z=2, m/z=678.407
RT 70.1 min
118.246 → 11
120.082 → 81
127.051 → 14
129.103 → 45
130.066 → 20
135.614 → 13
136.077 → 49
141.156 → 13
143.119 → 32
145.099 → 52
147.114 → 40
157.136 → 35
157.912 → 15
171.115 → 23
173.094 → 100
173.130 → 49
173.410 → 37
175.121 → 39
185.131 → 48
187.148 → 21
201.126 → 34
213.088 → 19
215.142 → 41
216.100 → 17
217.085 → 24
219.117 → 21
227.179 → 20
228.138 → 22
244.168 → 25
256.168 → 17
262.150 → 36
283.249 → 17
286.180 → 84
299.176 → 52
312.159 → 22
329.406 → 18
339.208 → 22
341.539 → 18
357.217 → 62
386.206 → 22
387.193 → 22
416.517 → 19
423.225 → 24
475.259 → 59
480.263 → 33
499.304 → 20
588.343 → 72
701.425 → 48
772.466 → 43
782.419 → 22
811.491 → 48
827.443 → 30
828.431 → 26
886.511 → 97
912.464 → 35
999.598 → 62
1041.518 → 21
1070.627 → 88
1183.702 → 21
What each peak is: y1 (147.114), y4 (475.259), y5 (588.343), y6 (701.425), y7 (772.466), y8 (886.511), y9 (999.598), y10 (1070.627), y11 (1183.702), b2 (173.094), b3 (286.180), b4 (357.217), y1-H2O (129.103), y3-H2O (386.206), y3-NH3 (387.193), b4-H2O (339.208), a2 (145.099), internal-AI-CO (157.136), internal-AI (185.131), internal-IL (227.179), internal-LN (228.138), internal-AIA (256.168), internal-ALN (299.176)
Candidate: TAIALNAILAQEK
Estimated confidence: near certain
Modified residues: none
Elemental formula: C60H106N16O19
Calculated monoisotopic mass: 1354.7820 Da
Backbone bonds with an ion: 9 of 12
Observed mass: 1354.799 Da

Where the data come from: Digestion of the proteins employed trypsin. The instrument was Orbitrap Fusion, and the fragmentation method was HCD.